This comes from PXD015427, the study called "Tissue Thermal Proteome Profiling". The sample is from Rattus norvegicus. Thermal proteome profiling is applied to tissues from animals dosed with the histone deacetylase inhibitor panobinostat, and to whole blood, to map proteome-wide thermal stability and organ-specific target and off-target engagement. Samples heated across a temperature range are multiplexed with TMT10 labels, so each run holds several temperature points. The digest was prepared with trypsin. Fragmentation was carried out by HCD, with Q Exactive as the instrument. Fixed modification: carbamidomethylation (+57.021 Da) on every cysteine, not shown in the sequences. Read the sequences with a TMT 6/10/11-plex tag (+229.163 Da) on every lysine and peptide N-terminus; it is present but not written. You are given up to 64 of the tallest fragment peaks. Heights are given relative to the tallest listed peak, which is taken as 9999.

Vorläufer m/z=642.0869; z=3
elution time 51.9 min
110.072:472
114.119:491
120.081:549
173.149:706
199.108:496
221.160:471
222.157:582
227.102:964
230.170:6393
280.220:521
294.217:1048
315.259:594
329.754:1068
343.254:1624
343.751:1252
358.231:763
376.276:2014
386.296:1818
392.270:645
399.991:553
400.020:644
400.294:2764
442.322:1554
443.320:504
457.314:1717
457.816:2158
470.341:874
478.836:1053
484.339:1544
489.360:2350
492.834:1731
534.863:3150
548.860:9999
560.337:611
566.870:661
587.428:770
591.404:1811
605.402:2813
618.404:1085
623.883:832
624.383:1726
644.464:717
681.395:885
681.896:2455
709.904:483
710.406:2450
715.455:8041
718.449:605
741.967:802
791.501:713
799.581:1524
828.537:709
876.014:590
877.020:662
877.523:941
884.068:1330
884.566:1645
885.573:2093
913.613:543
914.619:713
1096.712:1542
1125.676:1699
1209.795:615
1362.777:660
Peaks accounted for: [(199.108, "int. PE-CO"), (227.102, "int. PE"), (230.170, "intact tag"), (315.259, "a1"), (343.254, "b1"), (358.231, "y4^2"), (376.276, "y1"), (400.294, "b3^2"), (442.322, "b2"), (484.339, "b5^2"), (489.360, "y2"), (548.860, "b6^2"), (605.402, "b7^2"), (618.404, "y3"), (715.455, "y4"), (718.449, "b9^2"), (741.967, "y9^2"), (791.501, "y10^2"), (799.581, "b3"), (828.537, "y5"), (1096.712, "b6"), (1125.676, "y8"), (1209.795, "b7")]
Interpretation: LVKPAEIPELK
Certainty: almost certain
PTMs: only the fixed ones
Formula: C82[13C]12H161N16[15N]3O22
Calculated monoisotopic mass: 1923.2377 Da
Cleavages seen: 9 of 10
Neutral mass: 1923.239 Da
Residues whose order the peaks leave open: P4-A5